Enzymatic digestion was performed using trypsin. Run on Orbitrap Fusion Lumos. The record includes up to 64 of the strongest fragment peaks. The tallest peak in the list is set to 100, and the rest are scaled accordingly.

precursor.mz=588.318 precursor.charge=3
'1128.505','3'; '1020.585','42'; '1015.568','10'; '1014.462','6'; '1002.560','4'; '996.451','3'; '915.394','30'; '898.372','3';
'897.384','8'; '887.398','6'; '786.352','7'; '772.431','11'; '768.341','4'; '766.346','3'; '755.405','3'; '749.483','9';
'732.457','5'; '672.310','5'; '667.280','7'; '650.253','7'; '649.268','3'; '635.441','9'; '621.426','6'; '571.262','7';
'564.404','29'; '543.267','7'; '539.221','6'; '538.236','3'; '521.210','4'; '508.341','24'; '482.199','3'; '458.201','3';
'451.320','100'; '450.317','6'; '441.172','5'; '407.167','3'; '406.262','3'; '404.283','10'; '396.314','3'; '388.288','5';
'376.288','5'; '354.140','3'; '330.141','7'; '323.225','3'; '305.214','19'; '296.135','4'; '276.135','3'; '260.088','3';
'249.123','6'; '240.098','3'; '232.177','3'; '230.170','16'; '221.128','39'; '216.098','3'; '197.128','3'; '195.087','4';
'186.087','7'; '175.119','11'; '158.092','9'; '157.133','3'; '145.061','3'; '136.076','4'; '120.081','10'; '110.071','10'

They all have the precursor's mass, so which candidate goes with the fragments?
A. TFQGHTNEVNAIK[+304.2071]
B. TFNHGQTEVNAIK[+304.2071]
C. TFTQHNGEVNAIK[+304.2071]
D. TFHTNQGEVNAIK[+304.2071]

A fits best.

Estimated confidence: near certain, 99%
Assigned peaks: 451.320 -> y1+ | 564.404 -> y2+ | 635.441 -> y3+ | 749.483 -> y4+ | 249.123 -> b2+ | 571.262 -> b5+ | 672.310 -> b6+ | 786.352 -> b7+ | 915.394 -> b8+ | 458.201 -> b8++ | 1014.462 -> b9+ | 1128.505 -> b10+ | 732.457 -> y4-NH3+ | 768.341 -> b7-H2O+ | 897.384 -> b8-H2O+ | 898.372 -> b8-NH3+ | 996.451 -> b9-H2O+ | 221.128 -> a2+ | 543.267 -> a5+ | 887.398 -> a8+ | 158.092 -> internal QG-CO | 186.087 -> internal QG | 195.087 -> internal GH | 216.098 -> internal TN | 276.135 -> internal FQ | 296.135 -> internal GHT | 482.199 -> internal HTNE | 110.071 -> imm(H) | 120.081 -> imm(F) | 305.214 -> tag ion